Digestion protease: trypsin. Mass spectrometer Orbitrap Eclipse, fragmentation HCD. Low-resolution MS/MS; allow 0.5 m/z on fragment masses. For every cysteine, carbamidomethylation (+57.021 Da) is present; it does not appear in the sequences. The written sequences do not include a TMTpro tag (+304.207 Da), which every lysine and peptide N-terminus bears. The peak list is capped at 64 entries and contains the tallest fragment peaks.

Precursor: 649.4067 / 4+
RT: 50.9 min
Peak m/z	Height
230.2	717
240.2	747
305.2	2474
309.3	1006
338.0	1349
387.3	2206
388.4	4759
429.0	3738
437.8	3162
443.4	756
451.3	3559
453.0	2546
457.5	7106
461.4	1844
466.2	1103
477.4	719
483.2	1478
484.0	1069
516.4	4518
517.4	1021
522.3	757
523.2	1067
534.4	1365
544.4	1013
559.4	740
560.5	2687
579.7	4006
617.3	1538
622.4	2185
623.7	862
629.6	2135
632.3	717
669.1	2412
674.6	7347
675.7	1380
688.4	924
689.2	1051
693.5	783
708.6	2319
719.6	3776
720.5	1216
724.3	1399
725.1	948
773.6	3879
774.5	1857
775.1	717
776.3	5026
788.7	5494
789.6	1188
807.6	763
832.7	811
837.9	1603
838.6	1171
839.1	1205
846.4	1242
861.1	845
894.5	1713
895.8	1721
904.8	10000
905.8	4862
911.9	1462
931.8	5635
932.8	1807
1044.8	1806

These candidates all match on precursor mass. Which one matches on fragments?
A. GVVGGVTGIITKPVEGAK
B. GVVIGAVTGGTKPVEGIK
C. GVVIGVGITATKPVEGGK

GVVGGVTGIITKPVEGAK (A).

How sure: firm
Interpreted peaks: [(904.8, "y6"), (674.6, "b5"), (931.8, "b8"), (776.3, "y9++"), (905.8, "y6 M+1"), (579.7, "b10++ or y3"), (773.6, "b6"), (719.6, "y8++"), (451.3, "y1"), (560.5, "b3"), (453.0, "y6++"), (669.1, "y7++"), (708.6, "y4"), (774.5, "b6 M+1"), (461.4, "b2"), (932.8, "b8 M+1"), (1044.8, "b9"), (911.9, "y12++"), (675.7, "b5 M+1"), (846.4, "b12++"), (523.2, "b9++"), (861.1, "y11++"), (832.7, "y10++"), (807.6, "y5"), (522.3, "y2"), (443.4, "b2-H2O")]